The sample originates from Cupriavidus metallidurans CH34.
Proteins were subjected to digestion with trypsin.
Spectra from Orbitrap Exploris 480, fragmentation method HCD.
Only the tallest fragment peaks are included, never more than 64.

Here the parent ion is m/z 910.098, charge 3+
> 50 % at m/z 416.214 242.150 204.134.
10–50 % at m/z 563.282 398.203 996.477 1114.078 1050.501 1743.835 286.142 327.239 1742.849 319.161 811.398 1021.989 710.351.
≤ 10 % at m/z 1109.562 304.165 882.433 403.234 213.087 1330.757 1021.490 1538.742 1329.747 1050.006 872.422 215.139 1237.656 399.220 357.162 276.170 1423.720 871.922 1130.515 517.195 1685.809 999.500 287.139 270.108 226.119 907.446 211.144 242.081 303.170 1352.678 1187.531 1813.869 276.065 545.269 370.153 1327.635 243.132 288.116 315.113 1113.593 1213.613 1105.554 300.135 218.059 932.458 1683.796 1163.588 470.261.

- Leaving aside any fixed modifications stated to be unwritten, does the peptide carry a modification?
  Yes - carbamidomethylation on C6.

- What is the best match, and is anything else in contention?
  ALGLDC[+57.0215]GPMAGFDADKLNATFFPDGK
How sure: firm, 99%

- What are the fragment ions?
  y4 at 416.214, b3 at 242.150, y2 at 204.134, y5 at 563.282, y4-H2O at 398.203, y9 at 996.477, y20++ 13C at 1050.501, int. GLD at 286.142, y16 at 1742.849, y3 at 319.161, y7 at 811.398, y19++ 13C at 1021.989, y6 at 710.351, y10 at 1109.562, y8 at 882.433, int. PD at 213.087, y19++ at 1021.490, y14 at 1538.742, y20++ at 1050.006, y16++ 13C at 872.422, y11 at 1237.656, y13 at 1423.720, y16++ at 871.922, y15 at 1685.809, int. PDG at 270.108, y17++ at 907.446, y12 at 1352.678, y22++ at 1187.531, y17 at 1813.869, int. DC[+57.0215] at 276.065, y5-H2O at 545.269, int. C[+57.0215]GP at 315.113, int. PMA at 300.135, int. C[+57.0215]G at 218.059, b5 at 470.261

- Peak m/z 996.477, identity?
  m/z 996.477 is identified as y9, representing the last 9 residues (NATFFPDGK), charge 1+.